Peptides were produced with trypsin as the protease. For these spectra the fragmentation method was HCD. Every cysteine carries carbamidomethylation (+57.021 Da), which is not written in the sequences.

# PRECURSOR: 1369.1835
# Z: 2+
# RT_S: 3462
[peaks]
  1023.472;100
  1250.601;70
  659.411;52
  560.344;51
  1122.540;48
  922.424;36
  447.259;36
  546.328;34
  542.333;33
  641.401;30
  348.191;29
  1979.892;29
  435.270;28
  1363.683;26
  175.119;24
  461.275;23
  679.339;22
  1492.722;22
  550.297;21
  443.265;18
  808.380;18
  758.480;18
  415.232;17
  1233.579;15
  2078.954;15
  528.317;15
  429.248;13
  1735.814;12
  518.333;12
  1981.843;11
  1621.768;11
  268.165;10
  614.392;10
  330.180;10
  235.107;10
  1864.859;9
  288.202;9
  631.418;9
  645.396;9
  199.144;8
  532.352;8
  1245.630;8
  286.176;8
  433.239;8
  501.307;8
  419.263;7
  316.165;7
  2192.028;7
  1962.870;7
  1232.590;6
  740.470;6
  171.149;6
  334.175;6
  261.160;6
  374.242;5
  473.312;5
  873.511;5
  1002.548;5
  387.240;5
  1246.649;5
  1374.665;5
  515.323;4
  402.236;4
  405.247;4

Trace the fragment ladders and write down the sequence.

A precursor at m/z 1369.1835 with charge 2+ means a neutral mass of 2736.352 Da.

y series from the C-terminal end, starting value H2O + H+ (19.018):
y1 175.119: +156.101 = R
y2 288.202: +113.083 = L/I
y3 435.270: +147.068 = F
y4 550.297: +115.027 = D
y5 679.339: +129.042 = E
y6 808.380: +129.041 = E
y7 922.424: +114.044 = N
y8 1023.472: +101.048 = T
y9 1122.540: +99.068 = V
y10 1250.601: +128.061 = Q
y11 1363.683: +113.082 = L/I
y12 1492.722: +129.039 = E
y13 1621.768: +129.046 = E
y14 1735.814: +114.046 = N
y15 1864.859: +129.045 = E
y16 1979.892: +115.033 = D
y17 2078.954: +99.062 = V
y18 2192.028: +113.074 = L/I
From the final y ion to the full peptide (MH+): 545.33 = an unassigned stretch

b ions, from the N-terminus, starting at a proton (1.007):
b2 199.144: +198.137 = possibly V + V
b3 286.176: +87.032 = S
b4 433.239: +147.063 = F
b5 546.328: +113.089 = L/I
b6 659.411: +113.083 = L/I
b7 758.480: +99.069 = V
b8 873.511: +115.031 = D
b9 1002.548: +129.037 = E
b11 1245.630: +243.082 = maybe D + Q, or E + N, or G + W; order not shown
b12 1374.665: +129.035 = E

The steps fix [198.137]SFLLVDENEELQVTNEEDFLR, where a mass stands for residues that they leave open. L stands for leucine or isoleucine, which have the same mass.

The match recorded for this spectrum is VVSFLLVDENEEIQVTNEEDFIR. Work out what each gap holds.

198.137 = VV (calculated 198.137)
Total: 2736.349 Da calculated, 2736.352 Da from the precursor.

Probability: 99%
Interpreted peaks: {"a2": 171.149, "y1": 175.119, "b2": 199.144, "internal-SF": 235.107, "internal-FL": 261.160, "b3-H2O": 268.165, "b3": 286.176, "y2": 288.202, "internal-VSF-H2O": 316.165, "internal-SFL-H2O": 330.180, "internal-VSF": 334.175, "internal-SFL": 348.191, "internal-FLL": 374.242, "a4": 405.247, "b4-H2O": 415.232, "b4": 433.239, "y3": 435.270, "internal-VSFL": 447.259, "internal-SFLL": 461.275, "internal-FLLV": 473.312, "a5": 518.333, "b5-H2O": 528.317, "b5": 546.328, "y4": 550.297, "a6": 631.418, "b6-H2O": 641.401, "b6": 659.411, "y5": 679.339, "b7-H2O": 740.470, "b7": 758.480, "y6": 808.380, "b8": 873.511, "y7": 922.424, "b9": 1002.548, "y8": 1023.472, "y9": 1122.540, "y10-H2O": 1232.590, "y10-NH3": 1233.579, "b11": 1245.630, "y10": 1250.601, "y11": 1363.683, "b12": 1374.665, "y12": 1492.722, "y13": 1621.768, "y14": 1735.814, "y15": 1864.859, "y16": 1979.892, "y17": 2078.954, "y18": 2192.028}